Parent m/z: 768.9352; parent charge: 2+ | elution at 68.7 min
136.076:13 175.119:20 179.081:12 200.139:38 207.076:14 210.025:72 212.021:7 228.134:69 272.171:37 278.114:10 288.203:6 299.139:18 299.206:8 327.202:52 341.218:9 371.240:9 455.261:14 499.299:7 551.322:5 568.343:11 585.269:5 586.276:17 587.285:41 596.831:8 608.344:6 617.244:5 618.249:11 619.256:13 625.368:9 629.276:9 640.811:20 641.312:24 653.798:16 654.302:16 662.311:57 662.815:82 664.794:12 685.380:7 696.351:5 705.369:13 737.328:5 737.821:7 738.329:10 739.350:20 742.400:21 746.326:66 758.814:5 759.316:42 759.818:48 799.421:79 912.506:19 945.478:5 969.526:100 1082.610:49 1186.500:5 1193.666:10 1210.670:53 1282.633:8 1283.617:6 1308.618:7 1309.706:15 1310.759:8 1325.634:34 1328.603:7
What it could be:
  NLVQLGIGGWQVPR | 99%
Elemental formula: C70H113N21O18; Theoretical neutral mass: 1535.8572 Da; Cleavages seen: 12 of 13; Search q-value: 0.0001; Protein's organism: Synechocystis sp.; Measured neutral mass: 1535.856 Da
Peak assignments: y1 (175.119), y2 (272.171), y3 (371.240), y4 (499.299), y5 (685.380), y6 (742.400), y7 (799.421), y8 (912.506), y9 (969.526), y10 (1082.610), y11 (1210.670), b2 (228.134), b3 (327.202), b4 (455.261), b5 (568.343), b6 (625.368), b5-NH3 (551.322), b6-NH3 (608.344), a2 (200.139), a3 (299.206), internal LVQ (341.218)

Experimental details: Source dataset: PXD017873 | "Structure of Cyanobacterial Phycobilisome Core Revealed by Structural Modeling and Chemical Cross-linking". The sample material stems from Synechocystis sp. PCC 6803 substr. GT-S. Sample conditions: treatment: BS3 chemical cross-linking. The sample was digested using trypsin. Data were collected on Q Exactive HF.